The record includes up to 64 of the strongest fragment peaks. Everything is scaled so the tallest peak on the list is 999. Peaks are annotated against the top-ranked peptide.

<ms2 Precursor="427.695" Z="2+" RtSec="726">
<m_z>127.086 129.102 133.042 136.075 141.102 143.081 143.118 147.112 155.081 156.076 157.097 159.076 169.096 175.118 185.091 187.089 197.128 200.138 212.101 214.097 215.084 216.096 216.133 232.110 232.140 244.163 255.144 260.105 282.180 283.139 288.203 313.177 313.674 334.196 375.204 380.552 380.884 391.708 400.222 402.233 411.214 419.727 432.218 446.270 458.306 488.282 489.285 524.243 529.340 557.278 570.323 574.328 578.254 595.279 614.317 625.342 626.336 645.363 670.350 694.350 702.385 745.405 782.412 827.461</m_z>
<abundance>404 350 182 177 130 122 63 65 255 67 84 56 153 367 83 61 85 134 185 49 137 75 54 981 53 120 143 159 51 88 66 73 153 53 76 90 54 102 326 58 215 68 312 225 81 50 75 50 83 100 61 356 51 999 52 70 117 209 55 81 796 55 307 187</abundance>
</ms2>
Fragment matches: 175.118 [y1], 432.218 [y4], 595.279 [y5], 694.350 [y6], 260.105 [b2], 578.254 [y5-NH3], 133.042 [a1], 232.110 [a2], 136.075 [immonium Y]
Match: C(cam)VYGAER
Match probability: 98%
Mods: carbamidomethylation on C1
Elemental formula: C35H55N11O12S
Calculated monoisotopic mass: 853.3752 Da
Explained intensity: 31%
Bonds covered: 4 of 6
Organism: Caenorhabditis elegans

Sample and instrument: Sampled organism(s): Caenorhabditis elegans. Conditions of this sample: material: embryos; treatment: heat stress (26 °C); extract: GFP-Trap immunoprecipitation. Digestion was done with trypsin. The fragmentation method was HCD, and the measurements were made on Orbitrap Exploris 480.